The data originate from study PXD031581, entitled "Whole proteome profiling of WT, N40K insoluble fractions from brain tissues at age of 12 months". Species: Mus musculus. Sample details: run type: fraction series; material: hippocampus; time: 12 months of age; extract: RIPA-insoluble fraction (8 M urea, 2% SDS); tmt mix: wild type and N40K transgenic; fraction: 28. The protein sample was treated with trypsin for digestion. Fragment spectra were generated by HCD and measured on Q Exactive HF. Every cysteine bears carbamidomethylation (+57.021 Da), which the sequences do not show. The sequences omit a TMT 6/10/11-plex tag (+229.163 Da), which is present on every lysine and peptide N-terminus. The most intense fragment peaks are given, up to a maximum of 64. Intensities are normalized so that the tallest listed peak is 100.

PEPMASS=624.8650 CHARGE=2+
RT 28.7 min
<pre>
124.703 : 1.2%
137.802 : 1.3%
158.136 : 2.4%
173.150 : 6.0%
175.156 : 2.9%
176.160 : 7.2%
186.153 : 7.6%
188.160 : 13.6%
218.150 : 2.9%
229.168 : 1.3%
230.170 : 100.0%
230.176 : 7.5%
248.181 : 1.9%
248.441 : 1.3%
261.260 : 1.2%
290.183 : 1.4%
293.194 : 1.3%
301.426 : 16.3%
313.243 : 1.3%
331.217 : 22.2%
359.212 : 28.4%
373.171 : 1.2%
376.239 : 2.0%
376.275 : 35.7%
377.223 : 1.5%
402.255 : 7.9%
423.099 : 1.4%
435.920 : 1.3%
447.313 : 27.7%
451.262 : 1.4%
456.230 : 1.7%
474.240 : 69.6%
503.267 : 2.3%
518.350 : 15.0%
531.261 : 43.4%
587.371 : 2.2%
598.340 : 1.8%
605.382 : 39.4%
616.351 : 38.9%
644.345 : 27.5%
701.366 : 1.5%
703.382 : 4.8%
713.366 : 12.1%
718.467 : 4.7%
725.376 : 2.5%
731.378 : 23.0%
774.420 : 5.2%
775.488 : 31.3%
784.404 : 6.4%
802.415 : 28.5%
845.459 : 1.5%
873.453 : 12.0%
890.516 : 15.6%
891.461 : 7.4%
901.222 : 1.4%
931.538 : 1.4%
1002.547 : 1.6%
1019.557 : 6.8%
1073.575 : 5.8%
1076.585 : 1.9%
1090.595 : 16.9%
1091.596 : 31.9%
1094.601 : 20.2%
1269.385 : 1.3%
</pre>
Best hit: EDGISAAK (prob. 99%)
Modifications: only the fixed ones | Error: +2.2 ppm | Share of listed intensity explained: 75% | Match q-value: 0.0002 | Protein: Guanine nucleotide-binding protein G(o) subunit alpha (Gnao1, P18872) | Location: 25-32 | Species: Mus musculus
Identified fragments:
230.170 cleaved tag
331.217 a1
359.212 b1
373.171 int. DGIS
376.275 y1
447.313 y2
456.230 b2-H2O
474.240 b2
503.267 a3
518.350 y3
531.261 b3
587.371 y4-H2O
605.382 y4
616.351 precursor-NH3++
644.345 b4
703.382 a5
713.366 b5-H2O
718.467 y5
731.378 b5
774.420 a6
775.488 y6
784.404 b6-H2O
802.415 b6
845.459 a7
873.453 b7
890.516 y7